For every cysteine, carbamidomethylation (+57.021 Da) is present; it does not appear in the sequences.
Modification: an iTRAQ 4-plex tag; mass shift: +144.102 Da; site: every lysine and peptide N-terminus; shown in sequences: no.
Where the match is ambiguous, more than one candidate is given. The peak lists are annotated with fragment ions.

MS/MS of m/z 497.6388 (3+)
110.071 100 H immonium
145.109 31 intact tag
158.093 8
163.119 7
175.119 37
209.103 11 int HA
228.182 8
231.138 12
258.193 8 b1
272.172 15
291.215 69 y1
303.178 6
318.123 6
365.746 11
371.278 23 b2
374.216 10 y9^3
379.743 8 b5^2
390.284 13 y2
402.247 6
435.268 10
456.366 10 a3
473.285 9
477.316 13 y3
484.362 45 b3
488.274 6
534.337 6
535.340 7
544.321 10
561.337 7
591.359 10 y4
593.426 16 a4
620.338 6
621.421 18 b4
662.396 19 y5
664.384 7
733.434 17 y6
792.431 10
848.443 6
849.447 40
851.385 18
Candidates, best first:
  ILLHHAANSVK [99%]
Molecular formula: C62[13C]6H115N19[15N]2O16 | Theoretical neutral mass: 1489.8973 Da | Precursor error: -1.8 ppm | Bonds covered: 10 of 10 | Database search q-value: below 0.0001 | From protein: Succinate-semialdehyde dehydrogenase, mitochondrial (Aldh5a1, Q8BWF0) | Organism: Mus musculus | Residues the ladder does not order: none

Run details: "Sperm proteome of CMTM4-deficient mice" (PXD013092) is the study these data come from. The analysed material came from Mus musculus. Sample conditions: material: sperm; itraq mix: Cmtm4 knockout and wild type. The peptides result from digestion with trypsin. The measurements were made on Q Exactive.